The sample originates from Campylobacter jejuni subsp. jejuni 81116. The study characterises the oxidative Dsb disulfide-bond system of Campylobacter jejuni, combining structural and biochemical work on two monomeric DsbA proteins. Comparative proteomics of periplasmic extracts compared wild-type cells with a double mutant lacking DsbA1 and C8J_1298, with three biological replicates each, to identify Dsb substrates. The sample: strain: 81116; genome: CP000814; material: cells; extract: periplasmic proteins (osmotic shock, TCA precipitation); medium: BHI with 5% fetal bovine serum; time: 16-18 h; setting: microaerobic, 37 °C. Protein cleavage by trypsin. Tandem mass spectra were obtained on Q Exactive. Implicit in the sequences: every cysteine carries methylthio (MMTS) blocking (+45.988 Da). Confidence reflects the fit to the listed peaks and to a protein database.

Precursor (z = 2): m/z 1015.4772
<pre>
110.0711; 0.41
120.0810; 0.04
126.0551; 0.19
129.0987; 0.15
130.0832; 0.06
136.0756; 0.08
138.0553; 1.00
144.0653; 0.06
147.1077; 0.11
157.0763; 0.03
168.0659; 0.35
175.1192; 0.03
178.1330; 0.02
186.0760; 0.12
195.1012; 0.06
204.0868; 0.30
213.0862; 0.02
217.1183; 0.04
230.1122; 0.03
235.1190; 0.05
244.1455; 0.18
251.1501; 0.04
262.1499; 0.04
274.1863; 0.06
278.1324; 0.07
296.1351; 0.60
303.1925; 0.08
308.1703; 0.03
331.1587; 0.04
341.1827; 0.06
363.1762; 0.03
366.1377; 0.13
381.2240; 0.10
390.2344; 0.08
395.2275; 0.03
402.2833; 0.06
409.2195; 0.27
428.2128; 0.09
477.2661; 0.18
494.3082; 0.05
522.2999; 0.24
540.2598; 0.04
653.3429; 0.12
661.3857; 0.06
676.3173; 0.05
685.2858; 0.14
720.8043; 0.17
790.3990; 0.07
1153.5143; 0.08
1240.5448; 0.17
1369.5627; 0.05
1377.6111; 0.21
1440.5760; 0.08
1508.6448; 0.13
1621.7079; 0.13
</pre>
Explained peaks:
y4 390.23
y5 +S 477.27
y7 +AI 661.39
y11 1153.51
y12 +S 1240.54
y13 +H 1377.61
y14 +M 1508.64
y15 +L 1621.71
b3 +TGH 296.14
b4 +I 409.22
b5 +L 522.30
b6 +M 653.34
b7 +H 790.40
b12 1369.56
b12(2+) 685.29
b13(2+) +A 720.80
a4 381.22
a5 494.31
int. HI 251.15
int. GHI 308.17
int. SSGV 331.16
immonium H 110.07
Top candidate: TGHILMHSCLDDAISSGVK
Posterior probability: 0.99
Calculated monoisotopic mass: 2028.9431 Da
Mass error: -1.6 ppm
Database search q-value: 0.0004
Precursor neutral mass: 2028.940 Da
Order not shown by the fragments: T1-H3, C9-D12, S16-K19